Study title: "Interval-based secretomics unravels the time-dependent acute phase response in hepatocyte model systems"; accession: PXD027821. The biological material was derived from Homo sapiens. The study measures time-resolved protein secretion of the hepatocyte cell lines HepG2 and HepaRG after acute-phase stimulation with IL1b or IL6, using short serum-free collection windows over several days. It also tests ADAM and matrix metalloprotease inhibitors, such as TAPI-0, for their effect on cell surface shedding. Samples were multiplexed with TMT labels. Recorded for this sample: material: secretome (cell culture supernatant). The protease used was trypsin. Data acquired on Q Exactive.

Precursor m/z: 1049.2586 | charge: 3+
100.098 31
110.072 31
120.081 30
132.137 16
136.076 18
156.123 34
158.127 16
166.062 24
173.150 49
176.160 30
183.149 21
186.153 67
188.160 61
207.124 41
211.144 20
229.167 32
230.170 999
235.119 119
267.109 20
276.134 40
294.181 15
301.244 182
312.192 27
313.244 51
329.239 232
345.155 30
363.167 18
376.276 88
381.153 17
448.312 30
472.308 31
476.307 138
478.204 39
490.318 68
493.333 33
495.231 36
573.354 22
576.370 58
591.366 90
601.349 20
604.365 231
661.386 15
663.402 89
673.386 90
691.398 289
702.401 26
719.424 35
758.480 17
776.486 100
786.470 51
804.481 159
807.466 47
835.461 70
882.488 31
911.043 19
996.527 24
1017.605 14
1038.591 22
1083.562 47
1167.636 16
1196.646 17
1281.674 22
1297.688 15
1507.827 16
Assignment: (+229.16)-VFQSLPHENK(+229.16)PLTLSNYQTNK(+229.16) [0.99]
Calculated mass: 3144.7540 Da
Error: -0.0 ppm
Explained intensity: 87%
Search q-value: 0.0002
Peak identities: imm H 110.072; imm F 120.081; imm Y 136.076; internal LP-CO 183.149; internal PH-CO 207.124; internal LP 211.144; cleaved tag 230.170; internal PH 235.119; internal HE 267.109; internal FQ 276.134; internal PLT-H2O 294.181; a1+ 301.244; internal PLT 312.192; b1+ 329.239; internal FQS-H2O 345.155; internal FQS 363.167; y1+ 376.276; internal HEN 381.153; a2+ 448.312; y2-H2O+ 472.308; b2+ 476.307; internal PHEN 478.204; y2+ 490.318; y3-H2O+ 573.354; a3+ 576.370; y3+ 591.366; internal ENK(+229.16) 601.349; b3+ 604.365; a4+ 663.402; b4-H2O+ 673.386; b4+ 691.398; y4-NH3+ 702.401; y4+ 719.424; a5+ 776.486; b5-H2O+ 786.470; b5+ 804.481; internal PHENK(+229.16) 835.461; y5+ 882.488; y6+ 996.527; b7+ 1038.591; y7+ 1083.562; b8+ 1167.636; y8+ 1196.646; b9+ 1281.674; y9+ 1297.688; y11+ 1507.827